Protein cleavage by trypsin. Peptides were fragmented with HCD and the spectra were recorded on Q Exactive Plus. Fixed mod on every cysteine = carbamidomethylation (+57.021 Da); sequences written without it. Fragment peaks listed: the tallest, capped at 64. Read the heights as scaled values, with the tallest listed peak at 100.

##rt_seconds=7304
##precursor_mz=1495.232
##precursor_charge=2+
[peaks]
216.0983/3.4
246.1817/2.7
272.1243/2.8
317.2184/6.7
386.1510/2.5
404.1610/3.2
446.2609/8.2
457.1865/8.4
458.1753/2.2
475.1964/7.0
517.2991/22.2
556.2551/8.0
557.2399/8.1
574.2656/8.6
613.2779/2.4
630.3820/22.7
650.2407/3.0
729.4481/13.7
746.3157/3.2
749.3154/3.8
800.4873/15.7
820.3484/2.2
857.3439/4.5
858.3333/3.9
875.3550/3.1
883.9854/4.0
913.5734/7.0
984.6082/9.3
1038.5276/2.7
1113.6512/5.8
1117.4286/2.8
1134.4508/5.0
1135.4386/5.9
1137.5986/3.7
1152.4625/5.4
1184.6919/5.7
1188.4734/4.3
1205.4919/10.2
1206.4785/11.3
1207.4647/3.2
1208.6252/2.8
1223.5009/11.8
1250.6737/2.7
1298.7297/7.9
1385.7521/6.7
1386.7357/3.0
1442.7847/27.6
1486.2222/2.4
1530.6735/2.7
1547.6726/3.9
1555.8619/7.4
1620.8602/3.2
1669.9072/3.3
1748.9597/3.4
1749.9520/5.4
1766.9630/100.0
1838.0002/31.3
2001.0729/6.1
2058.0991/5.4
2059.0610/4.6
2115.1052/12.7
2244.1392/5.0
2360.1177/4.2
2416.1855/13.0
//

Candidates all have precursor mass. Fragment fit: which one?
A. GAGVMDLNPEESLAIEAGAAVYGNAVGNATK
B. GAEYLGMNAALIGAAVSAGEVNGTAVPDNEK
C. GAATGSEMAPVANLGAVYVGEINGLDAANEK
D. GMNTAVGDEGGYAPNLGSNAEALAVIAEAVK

D, sequence GMNTAVGDEGGYAPNLGSNAEALAVIAEAVK.

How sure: confident, 99%
Assigned peaks: 216.0983 -> int NT; 246.1817 -> y2; 272.1243 -> int VGD; 317.2184 -> y3; 386.1510 -> b4-H2O; 404.1610 -> b4; 446.2609 -> y4; 457.1865 -> b5-H2O; 458.1753 -> b5-NH3; 475.1964 -> b5; 517.2991 -> y5; 556.2551 -> b6-H2O; 557.2399 -> b6-NH3; 574.2656 -> b6; 613.2779 -> b7-H2O; 630.3820 -> y6; 729.4481 -> y7; 746.3157 -> b8; 800.4873 -> y8; 857.3439 -> b9-H2O; 858.3333 -> b9-NH3; 875.3550 -> b9; 883.9854 -> y18²⁺; 913.5734 -> y9; 984.6082 -> y10; 1113.6512 -> y11; 1134.4508 -> b12-H2O; 1135.4386 -> b12-NH3; 1152.4625 -> b12; 1184.6919 -> y12; 1205.4919 -> b13-H2O; 1206.4785 -> b13-NH3; 1223.5009 -> b13; 1298.7297 -> y13; 1385.7521 -> y14; 1442.7847 -> y15; 1486.2222 -> p-H2O²⁺; 1547.6726 -> b16; 1555.8619 -> y16; 1669.9072 -> y17; 1748.9597 -> y18-H2O; 1749.9520 -> y18-NH3; 1766.9630 -> y18; 1838.0002 -> y19; 2001.0729 -> y20; 2058.0991 -> y21; 2115.1052 -> y22; 2244.1392 -> y23; 2416.1855 -> y25